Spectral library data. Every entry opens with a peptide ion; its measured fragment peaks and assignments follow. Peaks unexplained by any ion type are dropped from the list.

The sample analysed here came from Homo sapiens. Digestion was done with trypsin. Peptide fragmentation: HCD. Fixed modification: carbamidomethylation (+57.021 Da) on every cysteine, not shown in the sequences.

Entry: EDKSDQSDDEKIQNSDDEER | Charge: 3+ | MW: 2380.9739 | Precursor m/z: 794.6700
idx;m/z;intensity;Annotation
1;175.120;46;y1
2;304.162;147;y2
3;355.160;36;b3-H2O
4;433.209;80;y3
5;548.235;68;y4
6;557.224;83;b5-H2O
7;575.239;65;b5
8;673.308;56;y11-NH3^2
9;681.818;188;y11^2
10;713.313;222;y18^3
11;750.288;143;y6
12;788.668;999;precursor-H2O^3
13;840.357;54;y14^2
14;864.337;327;y7
15;904.384;75;y15^2
16;905.365;54;b8
17;961.900;85;y16^2
18;975.376;174;y8-NH3
19;992.388;359;y8
20;996.916;64;y17-NH3^2
21;1005.419;421;y17^2
22;1020.384;142;b9
23;1105.480;142;y9
24;1106.486;161;y9 isotope
Certainty: 99%

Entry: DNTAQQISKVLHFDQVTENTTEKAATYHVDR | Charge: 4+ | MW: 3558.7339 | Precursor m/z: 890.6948
idx;m/z;intensity;Annotation
1;175.120;251;y1
2;230.078;296;b2
3;313.116;194;b3-H2O
4;331.125;314;b3
5;384.152;264;b4-H2O
6;402.163;157;b4
7;526.276;170;y4
8;530.781;159;y9^2
9;658.282;150;b6
10;668.353;207;b12^2
11;689.341;150;y5
12;788.044;238;y20^3
13;790.387;329;y6
14;799.408;163;b14^2
15;833.427;136;y29^4
16;833.682;149;y29^4 isotope
17;833.926;210;y29^4 2nd isotope
18;861.424;423;y7
19;868.415;196;y15^2
20;868.919;286;y15^2 isotope
21;886.198;166;precursor-H2O^4
22;886.438;802;precursor-NH3^4
23;886.691;999;precursor-NH3^4 isotope
24;917.952;121;y16^2
25;930.476;256;y24^3
26;932.463;601;y8
27;981.977;153;y17^2
28;1010.857;181;y26^3
29;1039.496;306;y18^2
30;1053.537;334;y27^3
31;1060.558;194;y9
32;1077.225;174;y28^3
33;1085.553;194;b10
34;1113.033;471;y19^2
35;1181.562;261;y20^2
36;1189.607;117;y10
37;1198.647;230;b11
38;1250.603;127;b22^2
Certainty: 99%

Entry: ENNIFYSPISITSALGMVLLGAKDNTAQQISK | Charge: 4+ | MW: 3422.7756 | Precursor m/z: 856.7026
idx;m/z;intensity;Annotation
1;173.129;86;internal IS-CO
2;183.150;130;internal PI-CO
3;201.124;66;internal IS
4;211.145;71;internal PI
5;226.083;80;b2-H2O
6;234.146;139;y2
7;244.093;166;b2
8;280.166;209;internal SPI-H2O
9;288.138;81;internal GMV
10;298.177;148;internal SPI
11;340.126;293;b3-H2O
12;347.230;88;y3
13;358.137;343;b3
14;385.208;67;internal SPIS
15;401.223;71;internal LGMV
16;443.226;125;a4
17;453.211;261;b4-H2O
18;471.221;299;b4
19;475.288;79;y4
20;599.340;62;internal PISITS
21;600.276;114;b5-H2O
22;601.269;88;b5-NH3
23;603.349;70;y5
24;618.291;119;b5
25;630.830;260;y12^2
26;674.386;66;y6
27;743.918;169;y14^2
28;764.329;122;b6-NH3
29;781.353;208;b6
30;793.451;143;y15^2
31;850.368;153;b7-H2O
32;851.364;211;b7-NH3
33;852.810;103;y25^3
34;858.973;158;y16^2
35;868.382;226;b7
36;878.973;61;y17-NH3^2
37;887.483;999;y17^2
38;944.024;522;y18^2
39;979.543;380;y19^2
40;1004.503;141;y9
41;1023.061;594;y20^2
42;1065.077;70;y21-NH3^2
43;1073.584;624;y21^2
44;1078.518;68;b9
45;1130.126;120;y22^2
46;1132.599;114;y10
47;1147.544;136;b10-H2O
48;1173.641;345;y23^2
49;1260.659;326;y12
50;1373.745;123;y13
51;1486.828;97;y14
Certainty: 99%